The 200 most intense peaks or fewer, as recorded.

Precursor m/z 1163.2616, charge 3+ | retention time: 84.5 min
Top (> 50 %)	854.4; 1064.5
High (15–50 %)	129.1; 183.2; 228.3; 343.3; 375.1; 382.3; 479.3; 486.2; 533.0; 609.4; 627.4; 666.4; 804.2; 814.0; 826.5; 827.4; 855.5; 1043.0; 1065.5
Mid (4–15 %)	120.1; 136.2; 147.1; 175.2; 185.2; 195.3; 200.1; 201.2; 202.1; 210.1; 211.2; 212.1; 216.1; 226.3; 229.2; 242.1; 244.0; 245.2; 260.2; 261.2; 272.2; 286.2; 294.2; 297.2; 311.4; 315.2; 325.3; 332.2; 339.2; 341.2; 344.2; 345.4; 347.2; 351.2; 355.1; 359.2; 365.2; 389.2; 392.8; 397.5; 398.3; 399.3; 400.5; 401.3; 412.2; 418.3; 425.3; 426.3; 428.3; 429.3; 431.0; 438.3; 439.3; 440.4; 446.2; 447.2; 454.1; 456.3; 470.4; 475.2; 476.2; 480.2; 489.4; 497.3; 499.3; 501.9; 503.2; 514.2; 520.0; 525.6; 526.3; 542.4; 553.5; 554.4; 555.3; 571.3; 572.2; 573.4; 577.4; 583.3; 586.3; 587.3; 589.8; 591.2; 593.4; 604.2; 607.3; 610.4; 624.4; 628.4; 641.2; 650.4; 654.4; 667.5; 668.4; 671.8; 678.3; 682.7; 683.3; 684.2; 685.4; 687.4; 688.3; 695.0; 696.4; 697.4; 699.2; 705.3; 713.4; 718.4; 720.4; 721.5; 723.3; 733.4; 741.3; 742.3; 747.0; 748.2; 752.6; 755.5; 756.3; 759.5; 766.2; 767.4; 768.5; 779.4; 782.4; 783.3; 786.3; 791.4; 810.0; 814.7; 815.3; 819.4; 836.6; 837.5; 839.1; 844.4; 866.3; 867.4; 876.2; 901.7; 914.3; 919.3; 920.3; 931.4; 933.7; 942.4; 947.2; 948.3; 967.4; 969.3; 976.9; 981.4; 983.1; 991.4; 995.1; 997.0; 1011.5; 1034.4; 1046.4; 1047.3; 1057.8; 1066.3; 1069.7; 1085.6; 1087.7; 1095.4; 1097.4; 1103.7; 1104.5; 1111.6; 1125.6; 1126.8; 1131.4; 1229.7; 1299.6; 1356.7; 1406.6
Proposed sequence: KVLDDLGIPNYAGPLNSNTVQDVPTSTAQFANK (near certain)
PTMs: none
Mass error: -0.0 ppm
Intensity explained: 23%
Bonds covered: 19 of 32
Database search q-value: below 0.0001
Protein: Virion structural protein (SPN3US_0144, G5DEN7)
Taxon: Salmonella phage
Observed mass: 3486.763 Da
Residues whose order the peaks leave open: K1-V2, L6-G7, P9-A12, P14-V20, Q21-V23
Fragment matches: imm F = 120.1; imm Y = 136.2; y1 = 147.1; a2 = 200.1; b2-H2O = 210.1; b2 = 228.3; y2 = 261.2; y3 = 332.2; b3 = 341.2; b4-H2O = 438.3; b4 = 456.3; y4 = 479.3; y4 isotope = 480.2; b5 = 571.3; y5 = 607.3; y6 = 678.3; b7 = 741.3; y7 = 779.4; b8 = 854.4; b8 isotope = 855.5; y8 = 866.3; y9 = 967.4; y10 = 1064.5; y10 isotope = 1065.5; b12 = 1299.6; b13 = 1356.7; y13 = 1406.6

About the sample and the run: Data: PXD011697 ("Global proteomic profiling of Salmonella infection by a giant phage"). Organism(s): Salmonella phage SPN3US. Conditions of this sample: material: cells; medium: M9CA medium with glucose. Protease used: trypsin. Mass spectrometer: Orbitrap Fusion Lumos. Fragment m/z values are accurate only to about 0.5.